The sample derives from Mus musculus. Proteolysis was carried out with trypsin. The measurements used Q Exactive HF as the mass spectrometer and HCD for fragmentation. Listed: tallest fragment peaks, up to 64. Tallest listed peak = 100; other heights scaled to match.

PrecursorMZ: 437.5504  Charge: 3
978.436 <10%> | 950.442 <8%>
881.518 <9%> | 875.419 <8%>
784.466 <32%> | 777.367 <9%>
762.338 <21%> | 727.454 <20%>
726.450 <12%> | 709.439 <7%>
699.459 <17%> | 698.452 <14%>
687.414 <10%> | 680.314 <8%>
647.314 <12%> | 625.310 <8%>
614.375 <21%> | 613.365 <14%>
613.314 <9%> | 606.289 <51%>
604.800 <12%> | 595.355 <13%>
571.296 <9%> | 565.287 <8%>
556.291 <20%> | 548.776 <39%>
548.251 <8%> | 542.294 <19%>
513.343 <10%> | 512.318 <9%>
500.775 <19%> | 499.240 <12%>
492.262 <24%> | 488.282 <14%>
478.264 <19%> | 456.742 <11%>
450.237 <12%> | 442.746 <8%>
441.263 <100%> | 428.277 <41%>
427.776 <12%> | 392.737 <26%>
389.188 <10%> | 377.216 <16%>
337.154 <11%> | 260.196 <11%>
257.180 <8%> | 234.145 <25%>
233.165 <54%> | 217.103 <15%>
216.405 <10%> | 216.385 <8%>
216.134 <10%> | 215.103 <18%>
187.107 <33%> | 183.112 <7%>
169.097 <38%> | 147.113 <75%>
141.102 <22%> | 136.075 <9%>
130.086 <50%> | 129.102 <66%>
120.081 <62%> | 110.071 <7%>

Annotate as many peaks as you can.
147.113 = y1, 234.145 = y2, 337.154 = y3, 450.237 = y4, 499.240 = y8^2, 548.776 = y9^2, 606.289 = y10^2, 215.103 = b2, 129.102 = y1-H2O, 130.086 = y1-NH3, 216.134 = y2-H2O, 187.107 = a2, 120.081 = immonium F

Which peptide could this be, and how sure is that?
1. VDVFREDLCSK (very high, 99%)